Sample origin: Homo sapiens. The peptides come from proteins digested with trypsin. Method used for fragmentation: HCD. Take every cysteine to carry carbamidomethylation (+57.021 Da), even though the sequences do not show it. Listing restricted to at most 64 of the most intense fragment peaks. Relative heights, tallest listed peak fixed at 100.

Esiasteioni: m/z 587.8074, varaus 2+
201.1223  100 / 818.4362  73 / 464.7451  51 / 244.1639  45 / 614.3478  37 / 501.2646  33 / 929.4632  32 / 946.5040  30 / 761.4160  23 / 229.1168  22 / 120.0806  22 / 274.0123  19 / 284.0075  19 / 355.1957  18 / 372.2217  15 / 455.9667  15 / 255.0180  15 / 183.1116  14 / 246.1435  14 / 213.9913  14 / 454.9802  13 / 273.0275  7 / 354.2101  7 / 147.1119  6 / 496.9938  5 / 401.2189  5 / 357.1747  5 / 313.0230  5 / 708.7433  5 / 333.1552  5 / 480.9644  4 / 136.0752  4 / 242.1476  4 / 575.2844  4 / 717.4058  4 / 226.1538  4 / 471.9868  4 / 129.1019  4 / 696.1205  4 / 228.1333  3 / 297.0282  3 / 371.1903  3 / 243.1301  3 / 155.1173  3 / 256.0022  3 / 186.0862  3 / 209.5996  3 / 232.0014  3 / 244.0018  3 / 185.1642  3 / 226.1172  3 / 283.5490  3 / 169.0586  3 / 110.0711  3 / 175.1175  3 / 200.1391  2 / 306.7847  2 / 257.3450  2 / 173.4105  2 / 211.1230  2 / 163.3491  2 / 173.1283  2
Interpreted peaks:
| m/z | ion |
|---|---|
| 201.12 | a2 |
| 818.44 | y7 |
| 464.75 | y8-H2O++ |
| 244.16 | y2 |
| 614.35 | y5 |
| 501.26 | y4 |
| 929.46 | y8-NH3 |
| 761.42 | y6 |
| 229.12 | b2 |
| 120.08 | Imm-F |
| 355.20 | y3-NH3 |
| 372.22 | y3 |
| 354.21 | y3-H2O |
| 147.11 | y1 |
| 357.17 | b3 |
| 333.16 | internal-QGF |
| 242.15 | internal-LQ |
| 226.15 | y2-H2O |
| 129.10 | y1-H2O |
| 371.19 | internal-LEQ |
| 186.09 | internal-QG |
| 226.12 | internal-QP |
What it could be:
  N(+0.98)LQGFLEQPK: 99%
Modified residues: deamidation on N1
Elemental formula: C53H83N13O17
Protein's organism: Homo sapiens
Residues the ladder does not order: N1-L2